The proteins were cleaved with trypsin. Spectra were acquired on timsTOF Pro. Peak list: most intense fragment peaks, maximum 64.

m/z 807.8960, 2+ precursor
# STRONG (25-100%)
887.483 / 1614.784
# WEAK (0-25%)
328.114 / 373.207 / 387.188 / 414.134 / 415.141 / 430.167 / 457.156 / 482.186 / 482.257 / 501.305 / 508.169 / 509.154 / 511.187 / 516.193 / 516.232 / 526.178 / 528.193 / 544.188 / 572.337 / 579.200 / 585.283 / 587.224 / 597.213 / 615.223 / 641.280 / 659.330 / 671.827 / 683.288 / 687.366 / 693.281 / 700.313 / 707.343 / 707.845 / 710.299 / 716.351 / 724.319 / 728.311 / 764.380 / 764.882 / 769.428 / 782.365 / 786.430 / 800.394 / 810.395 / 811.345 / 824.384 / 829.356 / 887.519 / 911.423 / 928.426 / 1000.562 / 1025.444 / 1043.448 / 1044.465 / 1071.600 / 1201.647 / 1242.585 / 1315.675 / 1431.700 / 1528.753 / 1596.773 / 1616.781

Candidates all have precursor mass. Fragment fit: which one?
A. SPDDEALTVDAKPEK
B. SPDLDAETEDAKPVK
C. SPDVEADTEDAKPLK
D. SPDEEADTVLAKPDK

Best fit: A
The b and y ion matches total 18 for A, 6 for B, 2 for C and 2 for D.

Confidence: 0.99
Peaks accounted for:
328.114,PDD internal
373.207,y3
387.188,TVDA internal
415.141,b4
457.156,PDDE internal
501.305,y4
516.193,a5
526.178,b5-H2O
528.193,PDDEA internal
544.188,b5
572.337,y5
597.213,b6-H2O
615.223,b6
641.280,PDDEAL internal
687.366,y6
700.313,a7
707.343,y13-NH3++
710.299,b7-H2O
728.311,b7
764.380,y14++
786.430,y7
811.345,b8-H2O
829.356,b8
887.483,y8
928.426,b9
1000.562,y9
1025.444,b10-H2O
1043.448,b10
1071.600,y10
1242.585,b12
1315.675,y12
1614.784,parent